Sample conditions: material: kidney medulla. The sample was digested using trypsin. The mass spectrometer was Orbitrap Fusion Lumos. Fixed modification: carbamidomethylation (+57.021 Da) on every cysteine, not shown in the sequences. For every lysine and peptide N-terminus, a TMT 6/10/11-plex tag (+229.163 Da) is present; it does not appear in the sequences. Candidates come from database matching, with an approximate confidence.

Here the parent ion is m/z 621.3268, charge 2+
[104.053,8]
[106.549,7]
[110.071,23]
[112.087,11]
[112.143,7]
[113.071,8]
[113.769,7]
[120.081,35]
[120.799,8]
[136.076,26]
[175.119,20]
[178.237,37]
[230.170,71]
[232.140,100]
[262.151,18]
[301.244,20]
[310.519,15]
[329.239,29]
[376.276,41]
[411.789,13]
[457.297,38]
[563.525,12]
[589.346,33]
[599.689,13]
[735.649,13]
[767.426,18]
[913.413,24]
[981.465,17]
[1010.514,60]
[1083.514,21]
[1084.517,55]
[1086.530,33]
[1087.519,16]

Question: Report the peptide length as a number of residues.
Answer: Number of residues: 8.

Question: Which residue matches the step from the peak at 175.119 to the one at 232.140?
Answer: That is a gap of 57.021, so it matches glycine (G) (residue mass 57.021).

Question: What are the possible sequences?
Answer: VQYFQDGR
Confidence: secure

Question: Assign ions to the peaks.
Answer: 175.119 = y1, 232.140 = y2, 913.413 = y7, 329.239 = b1, 457.297 = b2, 767.426 = b4, 1010.514 = b6, 301.244 = a1, 112.087 = immonium R-NH3, 120.081 = immonium F, 136.076 = immonium Y, 230.170 = whole tag

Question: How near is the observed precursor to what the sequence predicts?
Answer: The computed m/z is 621.3274; the error is therefore -1.0 ppm.

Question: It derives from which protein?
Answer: Low affinity immunoglobulin gamma Fc region receptor III-A (FCGR3A, Q9N2I5), residues 139 to 146 (not unique: other genes encoding it, 3).